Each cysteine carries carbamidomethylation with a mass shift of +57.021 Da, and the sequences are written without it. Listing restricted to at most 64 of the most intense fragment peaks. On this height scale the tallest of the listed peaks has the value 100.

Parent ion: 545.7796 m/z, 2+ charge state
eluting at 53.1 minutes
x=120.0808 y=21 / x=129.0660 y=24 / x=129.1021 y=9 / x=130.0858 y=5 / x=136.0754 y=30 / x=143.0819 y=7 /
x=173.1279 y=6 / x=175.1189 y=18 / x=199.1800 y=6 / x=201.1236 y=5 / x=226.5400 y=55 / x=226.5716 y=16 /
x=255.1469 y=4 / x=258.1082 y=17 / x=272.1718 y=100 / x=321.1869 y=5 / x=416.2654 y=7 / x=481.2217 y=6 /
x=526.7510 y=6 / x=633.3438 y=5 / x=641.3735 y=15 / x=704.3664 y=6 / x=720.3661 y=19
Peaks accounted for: y1 = 175.1189; y2 = 272.1718; y6 = 720.3661; b2 = 129.0660; b3 = 258.1082; b7 = 704.3664; y2-NH3 = 255.1469; int. LS-CO = 173.1279; int. LS = 201.1236; imm. F = 120.0808
Likeliest peptide: GAELSFVDPR (high, 99%)
Elemental formula: C48H75N13O16 | Precursor mass error: -0.8 ppm | Share of listed intensity explained: 56% | Cleavages seen: 6 of 9 | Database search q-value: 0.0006 | Source protein: NAD(+) diphosphatase (FOMPIDRAFT_1034793, S8ENW1) | Protein positions: 198-207 | Neutral mass: 1089.545 Da

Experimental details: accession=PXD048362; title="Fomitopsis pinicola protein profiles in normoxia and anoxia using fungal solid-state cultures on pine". Origin (species): Fomitopsis pinicola. Protein digestion was performed with trypsin. The data come from Orbitrap Exploris 480.